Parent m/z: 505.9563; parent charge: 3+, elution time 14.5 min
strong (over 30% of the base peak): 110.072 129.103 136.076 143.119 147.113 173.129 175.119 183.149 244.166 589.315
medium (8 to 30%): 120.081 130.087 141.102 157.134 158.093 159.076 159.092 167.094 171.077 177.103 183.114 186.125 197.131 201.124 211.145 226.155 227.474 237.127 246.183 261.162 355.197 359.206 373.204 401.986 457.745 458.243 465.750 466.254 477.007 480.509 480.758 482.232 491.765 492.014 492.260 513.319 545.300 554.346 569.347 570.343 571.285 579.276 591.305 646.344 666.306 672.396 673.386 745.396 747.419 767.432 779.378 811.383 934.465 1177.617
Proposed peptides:
- KPLPDH[Carbamidomethyl]VSIVEPK [very low, 35%]
- KPLPD[Carbamidomethyl]HVSIVEPK [very low, 35%]
Too few site-determining ions to place the modification firmly.
Ions assigned, taking the likeliest candidate: 110.072 immonium H | 129.103 y1-18 | 130.087 y1-17 | 147.113 y1 | 226.155 b2 | 244.166 y2 | 355.197 y3-18 | 373.204 y3 | 457.745 b8-17^2+ | 458.243 b8-17^2+ isotope | 466.254 b8^2+ | 589.315 y10^2+ | 672.396 y6 | 745.396 b6 | 1177.617 y10

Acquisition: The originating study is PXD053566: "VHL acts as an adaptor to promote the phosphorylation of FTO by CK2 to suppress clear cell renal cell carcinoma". The sample was sourced from Homo sapiens. The study asks how loss of the VHL E3 ligase drives clear cell renal cell carcinoma, and proposes that VHL binds the m6A demethylase FTO and acts as an adaptor for CK2 phosphorylation of FTO. Two proteomics runs are deposited, likely from interaction or phosphorylation analysis of cultured cells. Peptides separated by nano-LC and analysed on a Q Exactive HF-X with nanospray ESI; full scan m/z 350-1500 at 60000 resolution, top-40 HCD MS/MS at 15000 resolution, NCE 27%. Proteins were cut into peptides with trypsin. Fragmentation mode: HCD.